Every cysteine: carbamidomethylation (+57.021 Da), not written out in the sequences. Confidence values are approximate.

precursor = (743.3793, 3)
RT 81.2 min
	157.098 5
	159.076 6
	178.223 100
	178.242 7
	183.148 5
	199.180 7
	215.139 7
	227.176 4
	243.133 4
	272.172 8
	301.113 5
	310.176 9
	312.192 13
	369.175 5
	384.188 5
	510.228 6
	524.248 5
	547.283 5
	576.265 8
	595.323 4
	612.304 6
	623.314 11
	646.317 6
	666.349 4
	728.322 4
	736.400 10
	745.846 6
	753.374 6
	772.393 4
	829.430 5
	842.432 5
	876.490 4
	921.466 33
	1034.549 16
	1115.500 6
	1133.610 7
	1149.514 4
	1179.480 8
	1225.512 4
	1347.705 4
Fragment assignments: 159.08 [b2]; 301.11 [internal GNE]; 310.18 [y2]; 384.19 [internal PASQ]; 666.35 [y5]; 753.37 [y6]; 772.39 [b8]; 921.47 [y8]; 1034.55 [y9]; 1133.61 [y10]
Putative IDs: {"ASGNEIISDAHVLPASQIDYK": "90%"}
PTMs: none
Monoisotopic mass: 2227.1121 Da
Mass error: +1.8 ppm
Explained intensity: 25%
Cleavages seen: 8 of 20
Measured neutral mass: 2227.116 Da
Residues the ladder does not order: A1-S2, G3-S8, D9-H11, P14-A15, Q17-D19, Y20-K21

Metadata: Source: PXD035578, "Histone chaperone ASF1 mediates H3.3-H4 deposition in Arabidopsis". Species of origin: Arabidopsis thaliana. Co-immunoprecipitation of epitope-tagged ASF1 from young inflorescences; urea digestion with Lys-C and trypsin; C18 desalting; 140 min nano-LC gradient on an in-house ReproSil C18 column; Orbitrap Fusion/Lumos MS/MS. Conditions of this sample: strain: Col-0; method: IP-MS, 140 min gradient, Orbitrap. The digestion used trypsin. Fragmentation by HCD.